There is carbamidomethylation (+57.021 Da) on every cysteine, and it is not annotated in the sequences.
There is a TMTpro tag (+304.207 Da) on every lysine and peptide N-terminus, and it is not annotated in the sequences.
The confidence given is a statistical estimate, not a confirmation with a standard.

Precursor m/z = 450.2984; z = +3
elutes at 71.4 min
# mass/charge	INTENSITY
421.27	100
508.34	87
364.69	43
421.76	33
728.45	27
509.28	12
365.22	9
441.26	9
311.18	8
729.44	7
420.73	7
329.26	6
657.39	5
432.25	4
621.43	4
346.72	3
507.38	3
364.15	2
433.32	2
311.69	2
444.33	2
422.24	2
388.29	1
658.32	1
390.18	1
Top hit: APLAALGK
Posterior probability: 90%
Lower-ranked matches: none close
Formula: C50[13C]14H111N11[15N]4O15
Bonds covered: 3 of 7
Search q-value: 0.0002
Order not fixed by the main ion series: A1-A4, G7-K8
Peak annotations: y3^2+ (311.18); b4^2+ (329.26); y4^2+ (346.72); b5^2+ (364.69); b6^2+ (421.27); b7-H2O^2+ or b7-NH3^2+ (441.26); y2 (508.34); y2 iso1 (509.28); y3 (621.43); b4 (657.39); b4 iso1 (658.32); b5 (728.45); b5 iso1 (729.44)

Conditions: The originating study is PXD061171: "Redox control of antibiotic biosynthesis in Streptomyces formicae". Sample: Streptomyces formicae. Experimental condition: material: whole-cell biomass; medium: SFM agar; time: 5 days growth. Cleavage enzyme: trypsin. Instrument: Orbitrap Eclipse, CID. Low-resolution MS/MS; allow 0.5 m/z on fragment masses.